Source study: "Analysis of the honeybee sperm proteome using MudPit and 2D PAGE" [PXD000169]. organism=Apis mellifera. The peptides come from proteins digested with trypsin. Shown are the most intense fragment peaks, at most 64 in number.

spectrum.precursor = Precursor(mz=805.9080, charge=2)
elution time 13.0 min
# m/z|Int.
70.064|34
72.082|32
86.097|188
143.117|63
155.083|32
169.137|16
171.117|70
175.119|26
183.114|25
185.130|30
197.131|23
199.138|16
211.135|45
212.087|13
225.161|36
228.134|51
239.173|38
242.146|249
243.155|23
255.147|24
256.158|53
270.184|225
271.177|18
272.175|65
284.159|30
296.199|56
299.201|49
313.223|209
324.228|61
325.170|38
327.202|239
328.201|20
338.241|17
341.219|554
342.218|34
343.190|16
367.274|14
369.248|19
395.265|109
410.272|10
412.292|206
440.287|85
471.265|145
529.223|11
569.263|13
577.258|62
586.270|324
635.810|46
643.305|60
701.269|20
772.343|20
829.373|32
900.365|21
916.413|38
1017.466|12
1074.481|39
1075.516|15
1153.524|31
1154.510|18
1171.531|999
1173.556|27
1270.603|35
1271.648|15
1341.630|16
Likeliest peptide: VGIAVPGTSGEGDAQPR
Estimated confidence: 99%
Other contenders: none in contention
Modified residues: none; Chemical formula: C67H111N21O25; Matched intensity: 76%; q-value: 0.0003; From protein: Uncharacterized protein LOC102654965 (102654965, A0A7M7IKL3); Protein positions: 8-24; Observed mass: 1609.801 Da; Residues the ladder does not order: V1-I3, G12-D13, A14-Q15
Peak identities: y12 = 1171.531; b4 = 341.219; y12^2+ = 586.270; internal GIA = 242.146; b3 = 270.184; a4 = 313.223; a5 = 412.292; imm(L/I) = 86.097; y4 = 471.265; b5 = 440.287; y2 = 272.175; y12-H2O^2+ = 577.258; y6 = 643.305; y13^2+ = 635.810; y11 = 1074.481; y9 = 916.413; y13 = 1270.603; imm(P) = 70.064; b4 13C = 342.218; y8 = 829.373; imm(V) = 72.082; internal PG = 155.083; y12-H2O = 1153.524; internal IA = 185.130; y1 = 175.119; y2-NH3 = 255.147; internal VP = 197.131; y7 = 772.343; y12-NH3 = 1154.510; internal VP-CO = 169.137; y14 = 1341.630; y5-NH3 = 569.263; y10 = 1017.466; y11-NH3^2+ = 529.223